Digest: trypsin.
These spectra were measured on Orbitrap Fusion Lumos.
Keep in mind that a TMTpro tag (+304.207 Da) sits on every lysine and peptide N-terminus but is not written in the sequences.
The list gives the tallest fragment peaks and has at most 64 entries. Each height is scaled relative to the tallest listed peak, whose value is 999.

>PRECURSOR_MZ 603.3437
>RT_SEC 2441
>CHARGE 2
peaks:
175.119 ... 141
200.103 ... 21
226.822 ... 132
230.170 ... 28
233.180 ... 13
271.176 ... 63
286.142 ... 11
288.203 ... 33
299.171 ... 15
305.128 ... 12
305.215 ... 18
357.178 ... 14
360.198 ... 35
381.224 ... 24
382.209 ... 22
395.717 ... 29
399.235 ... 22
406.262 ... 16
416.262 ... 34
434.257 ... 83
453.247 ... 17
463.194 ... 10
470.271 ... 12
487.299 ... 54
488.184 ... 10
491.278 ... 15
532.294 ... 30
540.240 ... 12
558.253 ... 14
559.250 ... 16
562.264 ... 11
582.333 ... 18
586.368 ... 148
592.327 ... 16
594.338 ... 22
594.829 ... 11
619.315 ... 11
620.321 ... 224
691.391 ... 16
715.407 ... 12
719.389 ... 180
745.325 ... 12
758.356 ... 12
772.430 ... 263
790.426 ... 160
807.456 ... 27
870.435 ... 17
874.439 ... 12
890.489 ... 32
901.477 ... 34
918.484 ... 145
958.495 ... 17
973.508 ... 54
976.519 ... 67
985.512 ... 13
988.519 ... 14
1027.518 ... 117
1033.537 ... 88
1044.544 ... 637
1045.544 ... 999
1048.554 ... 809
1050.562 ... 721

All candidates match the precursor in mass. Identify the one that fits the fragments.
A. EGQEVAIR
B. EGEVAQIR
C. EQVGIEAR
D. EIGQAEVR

Choose B, EGEVAQIR.

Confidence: confident
Ions assigned:
ion	m/z
y7	772.43
b3	620.32
b4	719.39
b5	790.43
y5	586.37
b6	918.48
y1	175.12
b1	434.26
y2-NH3	271.18
y4	487.30
y3	416.26
y2	288.20
a6	890.49
y3-NH3	399.24
parent-H2O(2+)	594.34
intact tag	305.22
a3	592.33
a4	691.39
a1	406.26
b2	491.28
int. VAQ	299.17
int. GEVA	357.18
y4-NH3	470.27
y6	715.41
parent-NH3(2+)	594.83
int. GEV	286.14